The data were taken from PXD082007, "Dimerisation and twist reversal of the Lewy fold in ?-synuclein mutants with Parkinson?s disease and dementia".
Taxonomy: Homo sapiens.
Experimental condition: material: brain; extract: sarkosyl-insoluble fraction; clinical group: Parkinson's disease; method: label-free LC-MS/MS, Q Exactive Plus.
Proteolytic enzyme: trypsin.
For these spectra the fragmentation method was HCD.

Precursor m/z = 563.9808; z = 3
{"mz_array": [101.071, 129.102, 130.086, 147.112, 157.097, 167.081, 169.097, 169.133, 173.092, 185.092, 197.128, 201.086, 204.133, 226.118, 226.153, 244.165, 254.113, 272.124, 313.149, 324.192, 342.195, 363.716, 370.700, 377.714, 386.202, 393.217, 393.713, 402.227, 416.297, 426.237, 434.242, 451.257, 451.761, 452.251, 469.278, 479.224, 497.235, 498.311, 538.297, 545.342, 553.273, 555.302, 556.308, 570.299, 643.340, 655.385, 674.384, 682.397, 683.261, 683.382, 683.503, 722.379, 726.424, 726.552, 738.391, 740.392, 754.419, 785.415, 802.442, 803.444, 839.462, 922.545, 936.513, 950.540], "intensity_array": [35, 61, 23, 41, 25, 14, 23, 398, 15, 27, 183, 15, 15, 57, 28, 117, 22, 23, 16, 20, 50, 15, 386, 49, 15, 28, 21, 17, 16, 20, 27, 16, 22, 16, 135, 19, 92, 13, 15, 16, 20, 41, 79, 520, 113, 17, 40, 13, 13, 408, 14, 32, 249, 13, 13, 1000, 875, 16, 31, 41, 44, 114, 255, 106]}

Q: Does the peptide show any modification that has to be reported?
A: No modification to report.

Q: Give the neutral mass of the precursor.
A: With 1.00728 as the proton mass, (m/z − 1.00728) × 3 = 1688.921 Da.

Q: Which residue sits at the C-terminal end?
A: Lysine [K].

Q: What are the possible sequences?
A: RALGGDLAPVPSSPQPK
Confidence in the match: confident
Next best: n/a

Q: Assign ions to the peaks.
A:
Q immonium	101.071
y1-H2O	129.102
y1-NH3	130.086
y1	147.112
PS-CO internal	157.097
PS-H2O internal	167.081
AP internal	169.097
PV-CO internal	169.133
PS internal	185.092
PV internal	197.128
PQ internal	226.118
y2-H2O	226.153
y2	244.165
PSS-H2O internal	254.113
PSS internal	272.124
SPQ internal	313.149
b7^2	342.195
y7^2	370.700
b8^2	377.714
b9^2	426.237
y4-NH3	452.251
y4	469.278
PSSPQ internal	497.235
y5-H2O	538.297
b6-NH3	553.273
y5	556.308
b6	570.299
y6	643.340
a7	655.385
b7	683.382
y7-H2O	722.379
a8	726.424
y7	740.392
b8	754.419
y8	839.462
a10	922.545
y9	936.513
b10	950.540

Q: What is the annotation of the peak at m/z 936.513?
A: m/z 936.513: y9, the last 9 residues (PVPSSPQPK), charge 1+.

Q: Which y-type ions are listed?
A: y1, y2, y4, y5, y6, y7, y8 and y9.